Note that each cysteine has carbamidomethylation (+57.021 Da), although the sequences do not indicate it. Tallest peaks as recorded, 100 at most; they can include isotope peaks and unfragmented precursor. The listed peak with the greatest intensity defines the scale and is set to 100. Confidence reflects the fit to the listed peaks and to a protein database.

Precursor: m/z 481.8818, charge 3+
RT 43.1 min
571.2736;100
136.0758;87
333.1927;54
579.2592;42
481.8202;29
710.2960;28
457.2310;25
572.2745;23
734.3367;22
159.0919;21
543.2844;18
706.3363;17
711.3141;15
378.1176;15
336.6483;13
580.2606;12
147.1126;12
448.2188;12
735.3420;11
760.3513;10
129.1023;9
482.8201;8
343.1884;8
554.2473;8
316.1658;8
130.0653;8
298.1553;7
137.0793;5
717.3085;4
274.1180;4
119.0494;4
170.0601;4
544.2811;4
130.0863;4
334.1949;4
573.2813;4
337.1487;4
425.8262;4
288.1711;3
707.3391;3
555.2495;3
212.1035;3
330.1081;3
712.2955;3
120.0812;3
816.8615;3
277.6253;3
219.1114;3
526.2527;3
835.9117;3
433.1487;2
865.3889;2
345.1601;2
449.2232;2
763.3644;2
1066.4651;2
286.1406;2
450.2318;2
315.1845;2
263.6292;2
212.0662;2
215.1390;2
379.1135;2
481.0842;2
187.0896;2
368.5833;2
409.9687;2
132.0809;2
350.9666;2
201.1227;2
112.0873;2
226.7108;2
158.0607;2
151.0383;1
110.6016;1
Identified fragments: 571.2736 b4; 136.0758 imm. Y; 333.1927 y2; 579.2592 y4; 710.2960 y5; 457.2310 b3; 572.2745 b4 13C; 734.3367 b5; 159.0919 imm. W; 378.1176 internal-MMD; 580.2606 y4 13C; 147.1126 y1; 448.2188 y3; 735.3420 b5 13C; 129.1023 y1-H2O; 343.1884 b2; 554.2473 b4-NH3; 316.1658 y2-NH3; 137.0793 imm. Y 13C; 717.3085 b5-NH3; 130.0863 y1-NH3; 334.1949 y2 13C; 573.2813 b4 13C2; 555.2495 b4-NH3 13C; 277.6253 b4-NH3++; 449.2232 y3 13C; 286.1406 b4++; 112.0873 imm. R-NH3
Putative IDs: {"RWNNYMMDWK": "99%"}
Modifications: none; Backbone bonds with an ion: 8 of 9; Protein: Cholinesterase (BCHE, P06276); Measured neutral mass: 1442.624 Da; Residues the ladder does not order: R1-W2

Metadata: Biological source: Homo sapiens. The spectra were recorded with HCD fragmentation.